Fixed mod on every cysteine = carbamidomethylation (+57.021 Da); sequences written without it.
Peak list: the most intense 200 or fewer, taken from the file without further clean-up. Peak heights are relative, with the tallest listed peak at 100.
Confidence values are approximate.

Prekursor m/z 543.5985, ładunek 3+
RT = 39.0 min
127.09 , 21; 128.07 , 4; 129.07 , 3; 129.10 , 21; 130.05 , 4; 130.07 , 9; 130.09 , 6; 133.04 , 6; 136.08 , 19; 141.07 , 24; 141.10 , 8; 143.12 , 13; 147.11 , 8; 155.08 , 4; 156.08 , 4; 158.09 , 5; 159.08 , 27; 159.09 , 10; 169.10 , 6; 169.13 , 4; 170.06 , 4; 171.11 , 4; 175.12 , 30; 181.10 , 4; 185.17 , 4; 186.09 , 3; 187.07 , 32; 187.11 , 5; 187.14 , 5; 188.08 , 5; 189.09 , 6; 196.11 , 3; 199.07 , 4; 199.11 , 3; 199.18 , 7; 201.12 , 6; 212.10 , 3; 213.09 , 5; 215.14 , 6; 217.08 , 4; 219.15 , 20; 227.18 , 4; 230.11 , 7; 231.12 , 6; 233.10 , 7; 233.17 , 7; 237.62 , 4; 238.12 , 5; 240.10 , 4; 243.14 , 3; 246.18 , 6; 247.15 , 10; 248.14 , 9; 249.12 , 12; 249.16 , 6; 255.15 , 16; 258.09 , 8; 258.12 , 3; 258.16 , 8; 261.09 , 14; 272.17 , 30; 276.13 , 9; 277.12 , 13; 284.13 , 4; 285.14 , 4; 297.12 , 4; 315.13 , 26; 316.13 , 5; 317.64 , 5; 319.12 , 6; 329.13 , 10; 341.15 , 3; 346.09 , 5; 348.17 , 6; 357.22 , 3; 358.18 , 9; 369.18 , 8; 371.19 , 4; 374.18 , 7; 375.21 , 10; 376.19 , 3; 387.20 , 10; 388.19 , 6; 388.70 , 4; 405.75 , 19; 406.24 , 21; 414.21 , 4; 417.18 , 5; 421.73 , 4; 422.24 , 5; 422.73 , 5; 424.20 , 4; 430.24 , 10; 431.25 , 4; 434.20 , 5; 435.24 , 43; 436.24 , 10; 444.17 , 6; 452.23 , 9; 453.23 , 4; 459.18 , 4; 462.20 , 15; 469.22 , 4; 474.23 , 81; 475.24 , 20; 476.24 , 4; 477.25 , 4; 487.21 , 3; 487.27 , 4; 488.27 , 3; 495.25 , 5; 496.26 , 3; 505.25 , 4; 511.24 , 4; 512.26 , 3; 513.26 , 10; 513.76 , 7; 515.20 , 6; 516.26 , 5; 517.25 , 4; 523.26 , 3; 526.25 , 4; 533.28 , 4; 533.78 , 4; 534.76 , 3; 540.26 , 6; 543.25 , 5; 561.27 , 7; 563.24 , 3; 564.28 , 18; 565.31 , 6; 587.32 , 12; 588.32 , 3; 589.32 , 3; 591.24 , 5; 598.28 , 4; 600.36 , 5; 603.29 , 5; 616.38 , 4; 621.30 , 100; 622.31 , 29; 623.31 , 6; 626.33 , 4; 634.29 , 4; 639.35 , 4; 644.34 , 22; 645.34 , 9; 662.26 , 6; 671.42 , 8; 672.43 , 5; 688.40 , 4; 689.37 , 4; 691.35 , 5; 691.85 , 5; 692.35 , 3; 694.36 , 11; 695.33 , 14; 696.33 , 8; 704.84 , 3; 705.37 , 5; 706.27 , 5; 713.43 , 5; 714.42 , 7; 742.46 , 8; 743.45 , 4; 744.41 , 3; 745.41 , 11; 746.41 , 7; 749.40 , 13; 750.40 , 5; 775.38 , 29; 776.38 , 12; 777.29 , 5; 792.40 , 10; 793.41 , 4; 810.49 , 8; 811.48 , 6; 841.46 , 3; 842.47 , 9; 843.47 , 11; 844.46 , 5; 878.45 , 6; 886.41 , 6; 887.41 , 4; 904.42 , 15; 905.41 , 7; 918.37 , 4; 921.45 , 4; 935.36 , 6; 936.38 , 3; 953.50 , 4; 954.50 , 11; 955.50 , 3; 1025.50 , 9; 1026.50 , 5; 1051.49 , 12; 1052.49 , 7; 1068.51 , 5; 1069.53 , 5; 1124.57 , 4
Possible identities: not identified
Observed mass: 1627.774 Da

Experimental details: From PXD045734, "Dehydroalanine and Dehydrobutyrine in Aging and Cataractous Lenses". In terms of species, the sample is from Homo sapiens. Sample conditions: material: lens fiber cells; extract: urea-insoluble fraction; lens region: outer nucleus. Protease for the digest: trypsin. Mass spectrometer Q Exactive, fragmentation HCD.